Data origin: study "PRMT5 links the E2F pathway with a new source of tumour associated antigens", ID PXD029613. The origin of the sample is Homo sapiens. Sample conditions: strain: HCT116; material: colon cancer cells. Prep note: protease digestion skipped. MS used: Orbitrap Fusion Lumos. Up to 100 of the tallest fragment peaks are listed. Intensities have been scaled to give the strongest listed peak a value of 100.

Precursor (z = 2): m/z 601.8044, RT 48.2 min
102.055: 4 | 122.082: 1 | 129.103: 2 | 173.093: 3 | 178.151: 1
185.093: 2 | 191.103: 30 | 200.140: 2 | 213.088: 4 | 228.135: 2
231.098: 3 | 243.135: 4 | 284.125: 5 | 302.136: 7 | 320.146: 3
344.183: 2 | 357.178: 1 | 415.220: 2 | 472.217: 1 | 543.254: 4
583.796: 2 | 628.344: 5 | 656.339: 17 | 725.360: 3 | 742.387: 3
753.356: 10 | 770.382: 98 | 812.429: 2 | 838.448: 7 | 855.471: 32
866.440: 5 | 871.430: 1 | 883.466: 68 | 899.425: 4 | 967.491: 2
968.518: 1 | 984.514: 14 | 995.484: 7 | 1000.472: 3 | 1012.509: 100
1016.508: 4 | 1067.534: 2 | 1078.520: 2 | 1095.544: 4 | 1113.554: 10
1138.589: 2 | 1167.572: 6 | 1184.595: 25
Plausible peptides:
1) AERDALNIETA: 99%
Molecular formula: C49H83N15O20
Calculated monoisotopic mass: 1201.5939 Da
Mass error: +0.3 ppm
Measured neutral mass: 1201.594 Da
What each peak is: 102.06: immonium E; 173.09: a2; 191.10: y2; 200.14: internal-LN-CO; 213.09: internal-ET-H2O; 228.14: internal-LN; 231.10: internal-ET; 243.14: internal-IE; 302.14: y3-H2O; 320.15: y3; 344.18: internal-IET; 357.18: internal-NIE; 415.22: y4-H2O; 472.22: b4; 543.25: b5; 628.34: a6; 656.34: b6; 742.39: a7; 753.36: b7-NH3; 770.38: b7; 855.47: a8; 866.44: b8-NH3; 883.47: b8; 984.51: y9-H2O; 995.48: b9-NH3; 1012.51: b9; 1095.54: b10-H2O; 1113.55: b10